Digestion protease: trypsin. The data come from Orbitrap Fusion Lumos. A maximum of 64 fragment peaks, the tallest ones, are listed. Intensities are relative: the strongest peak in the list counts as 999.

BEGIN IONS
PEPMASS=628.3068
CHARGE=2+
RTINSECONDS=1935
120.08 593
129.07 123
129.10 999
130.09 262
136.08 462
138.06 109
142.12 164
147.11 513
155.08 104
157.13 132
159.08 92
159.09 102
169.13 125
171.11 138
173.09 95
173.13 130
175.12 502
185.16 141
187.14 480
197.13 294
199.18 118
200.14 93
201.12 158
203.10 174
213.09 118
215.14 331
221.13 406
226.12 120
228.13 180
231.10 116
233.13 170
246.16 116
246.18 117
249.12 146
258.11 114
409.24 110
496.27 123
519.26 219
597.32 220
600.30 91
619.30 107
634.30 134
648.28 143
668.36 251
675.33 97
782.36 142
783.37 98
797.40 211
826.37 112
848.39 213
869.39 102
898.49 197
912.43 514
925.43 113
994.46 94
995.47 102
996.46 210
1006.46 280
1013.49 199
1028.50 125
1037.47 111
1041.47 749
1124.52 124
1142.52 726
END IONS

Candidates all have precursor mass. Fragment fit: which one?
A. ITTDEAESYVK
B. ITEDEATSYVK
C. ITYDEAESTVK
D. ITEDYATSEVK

Candidate B: ITEDEATSYVK.

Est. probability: 99%
Fragment ions: 129.10: y1-H2O, 1041.47: y9, 1142.52: y10, 912.43: y8, 147.11: y1, 187.14: a2, 136.08: immonium Y, 215.14: b2, 197.13: b2-H2O, 130.09: y1-NH3, 668.36: y6, 597.32: y5, 797.40: y7, 203.10: int. TE-CO, 1124.52: y10-H2O, 496.27: y4, 213.09: int. TE-H2O, 246.18: y2, 231.10: int. TE, 409.24: y3, 619.30: precursor-H2O 2+, 155.08: int. AT-H2O, 173.09: int. AT